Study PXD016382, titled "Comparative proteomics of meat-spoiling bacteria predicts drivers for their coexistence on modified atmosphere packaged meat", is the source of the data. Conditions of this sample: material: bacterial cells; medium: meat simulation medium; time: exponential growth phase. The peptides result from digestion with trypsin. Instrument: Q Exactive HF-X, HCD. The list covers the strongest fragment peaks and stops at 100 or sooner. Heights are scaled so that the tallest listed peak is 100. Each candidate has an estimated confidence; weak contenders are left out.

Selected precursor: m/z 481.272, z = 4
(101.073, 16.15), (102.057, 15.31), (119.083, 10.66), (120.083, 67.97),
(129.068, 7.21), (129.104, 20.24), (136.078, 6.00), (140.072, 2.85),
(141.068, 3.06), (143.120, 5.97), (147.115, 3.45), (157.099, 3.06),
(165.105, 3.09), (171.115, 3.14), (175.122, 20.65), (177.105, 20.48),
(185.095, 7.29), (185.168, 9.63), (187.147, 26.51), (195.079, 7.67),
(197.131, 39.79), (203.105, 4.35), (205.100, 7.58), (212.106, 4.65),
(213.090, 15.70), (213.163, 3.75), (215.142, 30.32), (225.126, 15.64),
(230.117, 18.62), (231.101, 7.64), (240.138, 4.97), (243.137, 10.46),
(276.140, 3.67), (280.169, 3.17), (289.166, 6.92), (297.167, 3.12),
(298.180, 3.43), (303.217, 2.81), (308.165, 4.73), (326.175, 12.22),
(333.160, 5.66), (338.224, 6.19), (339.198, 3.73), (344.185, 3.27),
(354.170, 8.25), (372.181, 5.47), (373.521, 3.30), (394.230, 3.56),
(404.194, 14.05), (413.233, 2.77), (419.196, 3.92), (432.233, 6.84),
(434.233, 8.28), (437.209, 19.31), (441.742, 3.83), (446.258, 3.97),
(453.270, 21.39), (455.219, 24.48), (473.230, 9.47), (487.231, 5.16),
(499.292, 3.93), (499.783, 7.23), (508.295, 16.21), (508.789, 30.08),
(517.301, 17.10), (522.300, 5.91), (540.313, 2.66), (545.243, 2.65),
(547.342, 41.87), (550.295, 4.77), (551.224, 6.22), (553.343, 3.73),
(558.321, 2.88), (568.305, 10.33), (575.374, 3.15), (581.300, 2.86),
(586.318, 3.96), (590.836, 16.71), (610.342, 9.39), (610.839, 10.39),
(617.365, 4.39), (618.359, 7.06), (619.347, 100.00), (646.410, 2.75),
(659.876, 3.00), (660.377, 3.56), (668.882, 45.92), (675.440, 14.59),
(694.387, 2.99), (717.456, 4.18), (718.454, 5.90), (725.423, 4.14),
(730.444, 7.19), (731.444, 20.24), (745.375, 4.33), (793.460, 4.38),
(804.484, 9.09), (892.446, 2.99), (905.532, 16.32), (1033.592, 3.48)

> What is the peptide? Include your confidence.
{"ELETIVGFQTEKPFKR": 0.99}

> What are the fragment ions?
immonium Q: 101.073
a1: 102.057
immonium F: 120.083
internal VG-CO: 129.104
internal VG: 157.099
y1: 175.122
internal GF-CO: 177.105
internal IV-CO: 185.168
internal ET-CO: 203.105
internal GF: 205.100
internal QT-H2O: 212.106
internal ET-H2O: 213.090
internal IV: 213.163
a2: 215.142
b2-H2O: 225.126
internal QT: 230.117
internal ET: 231.101
b2: 243.137
internal FQ: 276.140
y2: 303.217
internal GFQ: 333.160
y5++: 338.224
a3: 344.185
b3-H2O: 354.170
b3: 372.181
y6-NH3++: 394.230
y10+++: 413.233
internal VGFQ: 432.233
y11+++: 446.258
y7++: 453.270
b4-H2O: 455.219
b4: 473.230
y8-H2O++: 508.295
y8-NH3++: 508.789
y8++: 517.301
y4: 547.342
a5: 558.321
b5-H2O: 568.305
b5: 586.318
y9++: 590.836
y10-H2O++: 610.342
y10-NH3++: 610.839
y10++: 619.347
y11-H2O++: 659.876
y11-H2O++ isotope: 660.377
y11++: 668.882
y5: 675.440
y12++: 725.423
y6: 804.484
y7: 905.532
y8: 1033.592